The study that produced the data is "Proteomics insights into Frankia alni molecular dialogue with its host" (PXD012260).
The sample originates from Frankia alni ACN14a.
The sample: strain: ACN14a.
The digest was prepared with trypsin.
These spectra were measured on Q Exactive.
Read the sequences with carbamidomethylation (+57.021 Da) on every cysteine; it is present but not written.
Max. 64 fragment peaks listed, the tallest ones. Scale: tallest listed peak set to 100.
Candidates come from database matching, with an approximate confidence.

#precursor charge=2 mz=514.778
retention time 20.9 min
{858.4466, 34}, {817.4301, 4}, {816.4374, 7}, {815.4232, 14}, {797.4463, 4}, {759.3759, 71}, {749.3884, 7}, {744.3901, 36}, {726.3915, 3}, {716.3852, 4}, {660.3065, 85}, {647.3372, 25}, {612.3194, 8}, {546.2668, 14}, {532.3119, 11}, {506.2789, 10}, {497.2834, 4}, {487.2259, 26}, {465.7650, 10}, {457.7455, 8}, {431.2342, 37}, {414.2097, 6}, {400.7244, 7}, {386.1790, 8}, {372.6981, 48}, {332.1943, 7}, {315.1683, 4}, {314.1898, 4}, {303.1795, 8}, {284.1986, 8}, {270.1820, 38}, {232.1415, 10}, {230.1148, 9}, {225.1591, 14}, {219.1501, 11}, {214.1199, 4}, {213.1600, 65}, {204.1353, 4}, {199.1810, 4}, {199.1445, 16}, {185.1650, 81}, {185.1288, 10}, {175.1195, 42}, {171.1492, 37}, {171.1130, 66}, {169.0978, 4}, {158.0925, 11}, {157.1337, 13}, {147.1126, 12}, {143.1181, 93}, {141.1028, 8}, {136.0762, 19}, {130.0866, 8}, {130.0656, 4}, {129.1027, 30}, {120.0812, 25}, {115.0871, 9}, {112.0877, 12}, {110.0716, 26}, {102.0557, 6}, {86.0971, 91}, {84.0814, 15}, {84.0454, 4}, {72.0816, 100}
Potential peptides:
#1 GIVVNDQGAR - confident
Modifications: none; Formula: C42H73N15O15; Calculated mass: 1027.5411 Da; Explained intensity: 54%; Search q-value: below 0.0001; Protein match: Reductase flavoprotein subunit (FRAAL3038, Q0RLC3); Position in protein: 337-346; Organism: Frankia alni; Observed mass: 1027.541 Da
Annotated peaks: 72.0816 (V immonium), 84.0454 (Q-NH3 immonium), 86.0971 (L/I immonium), 112.0877 (R-NH3 immonium), 143.1181 (a(2)), 158.0925 (y(1)-NH3), 171.1130 (b(2)), 171.1492 (int. VV-CO), 175.1195 (y(1)), 199.1445 (int. VV), 214.1199 (int. VN), 270.1820 (b(3)), 303.1795 (y(3)), 414.2097 (y(4)-NH3), 431.2342 (y(4)), 546.2668 (y(5)), 660.3065 (y(6)), 759.3759 (y(7)), 858.4466 (y(8))
Likely also present: VIAPDTVQGK (2+), giving 147.1126 (y(1)), 204.1353 (y(2)), 213.1600 (b(2)), 284.1986 (b(3)), 332.1943 (y(3)), 532.3119 (y(5)), 647.3372 (y(6)), 744.3901 (y(7)), 815.4232 (y(8))